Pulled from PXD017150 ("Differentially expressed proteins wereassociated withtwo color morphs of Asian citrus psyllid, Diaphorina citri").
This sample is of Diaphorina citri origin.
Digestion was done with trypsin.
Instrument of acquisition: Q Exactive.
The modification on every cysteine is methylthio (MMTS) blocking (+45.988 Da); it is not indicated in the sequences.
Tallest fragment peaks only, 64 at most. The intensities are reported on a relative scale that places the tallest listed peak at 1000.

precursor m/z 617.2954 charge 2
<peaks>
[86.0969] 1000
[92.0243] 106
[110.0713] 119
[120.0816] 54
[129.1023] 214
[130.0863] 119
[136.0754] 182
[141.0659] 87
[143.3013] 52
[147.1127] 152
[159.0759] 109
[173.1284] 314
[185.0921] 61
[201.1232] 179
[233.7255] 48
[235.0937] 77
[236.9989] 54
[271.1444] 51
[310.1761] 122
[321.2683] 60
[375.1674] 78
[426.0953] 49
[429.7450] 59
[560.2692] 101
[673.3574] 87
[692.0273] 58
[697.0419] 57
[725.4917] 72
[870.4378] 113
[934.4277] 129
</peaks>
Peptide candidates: {"ADINM[Oxidation]LSYYK": 0.99}
Modifications: oxidation on M5
Molecular formula: C55H84N12O18S
Calculated monoisotopic mass: 1232.5747 Da
Intensity explained: 73%
Cleavages seen: 5 of 9
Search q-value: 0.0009
Protein match: Uncharacterized abhydrolase domain-containing protein DDB_G0269086-like isoform X1 (LOC103514494, A0A1S4EHR3)
Protein's organism: Diaphorina citri
Measured neutral mass: 1232.576 Da
Stretches of unproven order: A1-I3, N4-M5, S7-Y8
Fragment assignments: [(86.0969, "imm. L/I"), (129.1023, "y1-H2O"), (130.0863, "y1-NH3"), (136.0754, "imm. Y"), (147.1127, "y1"), (159.0759, "a2"), (173.1284, "internal-LS-CO"), (201.1232, "internal-LS"), (310.1761, "y2"), (375.1674, "internal-INM[Oxidation]"), (560.2692, "y4"), (673.3574, "y5"), (870.4378, "y7-CH4SO"), (934.4277, "y7")]